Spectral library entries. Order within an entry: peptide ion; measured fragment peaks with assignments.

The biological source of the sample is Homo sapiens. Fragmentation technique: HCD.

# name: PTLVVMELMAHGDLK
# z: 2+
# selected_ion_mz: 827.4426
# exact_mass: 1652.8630
m/z|Abundance|Ion
110.072|219|imm(H)
120.082|701|
129.103|474|y(1)-H2O
136.076|514|
147.114|185|y(1)
155.082|435|
175.120|551|
181.098|948|b(2)-H2O
197.130|533|
199.109|410|b(2)
201.124|211|
214.156|179|
226.119|331|
242.151|362|
260.199|227|y(2)
294.183|1000|b(3)-H2O
312.193|619|b(3)
341.194|218|
355.235|182|
381.147|461|
383.267|510|a(4)
411.261|395|b(4)
494.231|182|
616.320|604|
640.343|379|y(6)
757.370|491|
771.385|387|y(7)
772.403|190|
856.491|983|
870.462|208|
984.442|189|
1001.489|682|
1028.545|197|
1100.560|222|
1129.597|216|
1144.557|655|y(10)
1243.623|531|y(11)
1299.659|171|
1300.631|169|
1343.688|173|
END
Confidence in the match: 99%

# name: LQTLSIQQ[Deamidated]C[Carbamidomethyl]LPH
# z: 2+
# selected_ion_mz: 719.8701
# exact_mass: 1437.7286
m/z|Abundance|Ion
110.071|222|imm(H)
129.102|338|
131.118|389|
136.076|124|
147.113|104|
156.077|245|y(1)
159.092|281|
173.128|344|internal LS-CO
175.119|246|
187.144|219|internal TL-CO
201.123|483|internal LS
215.139|595|internal TL
225.123|307|b(2)-NH3
235.119|333|y(2)-H2O
242.149|1000|b(2)
243.133|479|
253.129|817|y(2)
311.172|91|
325.187|317|b(3)-H2O
343.197|402|b(3)
633.297|283|
654.336|114|
655.284|227|y(5)
678.932|95|
743.352|90|
746.371|98|
761.416|121|
783.339|117|y(6)
896.424|193|y(7)
897.432|193|y(7) 13C
898.467|240|
909.443|417|
948.958|95|
957.441|339|
957.963|230|
983.461|582|y(8)
1037.498|101|
1096.554|233|y(9)
1138.549|243|
1197.594|565|y(10)
END
Confidence in the match: 95%

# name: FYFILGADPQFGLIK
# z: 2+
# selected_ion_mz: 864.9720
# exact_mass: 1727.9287
m/z|Abundance|Ion
120.081|253|imm(F)
136.076|141|imm(Y)
147.113|37|y(1)
226.118|83|internal PQ
227.175|47|internal IL
233.165|206|internal FI-CO
260.197|52|y(2)
261.160|143|internal FI
283.144|494|a(2)
311.139|950|b(2)
350.219|37|
357.176|47|internal LGAD
374.243|41|internal FIL
413.185|83|
424.223|144|internal YFI
430.210|46|a(3)
430.303|114|y(4)
458.208|634|b(3)
526.271|75|
543.295|204|a(4)
571.292|142|b(4)
577.372|137|y(5)
616.270|51|
639.351|37|
656.377|121|internal PQFGLI
783.382|46|
786.380|92|
802.482|1000|y(7)
870.463|74|
896.467|46|
899.463|142|
917.512|139|y(8)
988.545|106|y(9)
1045.567|650|y(10)
1158.651|420|y(11)
1171.631|50|
1181.614|40|
1271.734|103|y(12)
1302.669|37|
1418.797|72|y(13)
END
Confidence in the match: 99%